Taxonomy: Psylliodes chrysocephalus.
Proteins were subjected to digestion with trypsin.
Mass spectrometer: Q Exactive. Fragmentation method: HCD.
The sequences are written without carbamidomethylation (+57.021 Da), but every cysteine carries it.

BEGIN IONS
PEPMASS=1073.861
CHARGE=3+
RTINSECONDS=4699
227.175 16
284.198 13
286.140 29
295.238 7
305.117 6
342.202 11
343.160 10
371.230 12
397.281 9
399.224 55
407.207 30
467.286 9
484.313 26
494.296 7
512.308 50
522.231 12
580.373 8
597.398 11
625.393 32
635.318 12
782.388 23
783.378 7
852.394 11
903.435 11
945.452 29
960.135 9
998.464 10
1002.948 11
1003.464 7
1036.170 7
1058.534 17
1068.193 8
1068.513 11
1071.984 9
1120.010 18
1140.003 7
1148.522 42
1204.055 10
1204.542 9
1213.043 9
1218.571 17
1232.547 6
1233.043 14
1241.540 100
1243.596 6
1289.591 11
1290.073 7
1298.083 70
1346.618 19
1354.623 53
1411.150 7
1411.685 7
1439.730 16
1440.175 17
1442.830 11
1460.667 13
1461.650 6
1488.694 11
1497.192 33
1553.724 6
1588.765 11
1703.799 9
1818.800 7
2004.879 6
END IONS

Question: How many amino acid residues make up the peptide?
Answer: Its length is 27 residues.

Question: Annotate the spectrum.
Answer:
y3 +MTR	407.207
y4 +D	522.231
y5 +L	635.318
y6 +F	782.388
y7 +Y	945.452
y8 +L	1058.534
y9 +C	1218.571
y10 +Q	1346.618
y11 +N	1460.667
y12 +K	1588.765
y13 +D	1703.799
y13^2	852.394
y14 +D	1818.800
y15 +W	2004.879
y15^2	1002.948
y17^2 +PH	1120.010
y18^2 +G	1148.522
y19^2 +E	1213.043
y20^2 +G	1241.540
y21^2 +L	1298.083
y22^2 +L	1354.623
y23^2 +L	1411.150
y25^2 +DG	1497.192
y25^3	998.464
y26^2 +L	1553.724
y26^3	1036.170
b2 +IL	227.175
b3 +D	342.202
b4 +G	399.224
b5 +L	512.308
b6 +L	625.393
y18-NH3^2	1140.003
y19-H2O^2	1204.055
y19-NH3^2	1204.542
y20-H2O^2	1232.547
y20-NH3^2	1233.043
y21-NH3^2	1289.591
y25-NH3^2	1488.694
b5-H2O	494.296
a4	371.230
a5	484.313
a6	597.398
precursor-NH3^3	1068.193
int. GLL	284.198
int. LDG	286.140
int. GLLL	397.281

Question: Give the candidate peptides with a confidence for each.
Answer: ILDGLLLGEGPHWDDKNQCLYFLDMTR, probability 0.99